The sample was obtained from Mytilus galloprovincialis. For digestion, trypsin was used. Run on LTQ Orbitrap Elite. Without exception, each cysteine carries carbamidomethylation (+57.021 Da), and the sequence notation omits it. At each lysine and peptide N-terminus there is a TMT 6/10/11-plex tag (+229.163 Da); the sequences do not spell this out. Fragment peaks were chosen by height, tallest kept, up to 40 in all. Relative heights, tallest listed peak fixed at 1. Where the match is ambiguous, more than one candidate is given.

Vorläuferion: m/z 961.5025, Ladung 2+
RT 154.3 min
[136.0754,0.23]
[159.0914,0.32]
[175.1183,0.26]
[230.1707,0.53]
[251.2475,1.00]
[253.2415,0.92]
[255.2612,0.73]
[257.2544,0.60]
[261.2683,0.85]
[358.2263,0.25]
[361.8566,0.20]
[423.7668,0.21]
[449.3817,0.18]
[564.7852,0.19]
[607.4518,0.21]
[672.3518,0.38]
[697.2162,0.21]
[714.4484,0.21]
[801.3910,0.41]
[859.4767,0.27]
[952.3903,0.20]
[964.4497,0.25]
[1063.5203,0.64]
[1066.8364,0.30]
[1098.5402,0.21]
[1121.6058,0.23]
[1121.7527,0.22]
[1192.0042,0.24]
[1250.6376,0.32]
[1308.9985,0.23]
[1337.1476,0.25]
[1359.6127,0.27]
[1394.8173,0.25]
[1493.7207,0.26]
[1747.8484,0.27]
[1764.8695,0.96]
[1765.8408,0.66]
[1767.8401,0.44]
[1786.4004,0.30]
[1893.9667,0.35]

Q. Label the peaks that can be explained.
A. y1 +R = 175.1183, y7 = 859.4767, y9 +YV = 1121.6058, y10 +E = 1250.6376, y12 +NE = 1493.7207, b1 +Q = 358.2263, b4 +ANE = 672.3518, b5 +E = 801.3910, b6 +Y = 964.4497, b7 +V = 1063.5203, Imm-Y = 136.0754, Imm-W = 159.0914, tag ion = 230.1707

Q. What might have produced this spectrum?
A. QANEEYVILANSWR
Reliability: 99%

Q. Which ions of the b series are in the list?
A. b1, b4, b5, b6 and b7.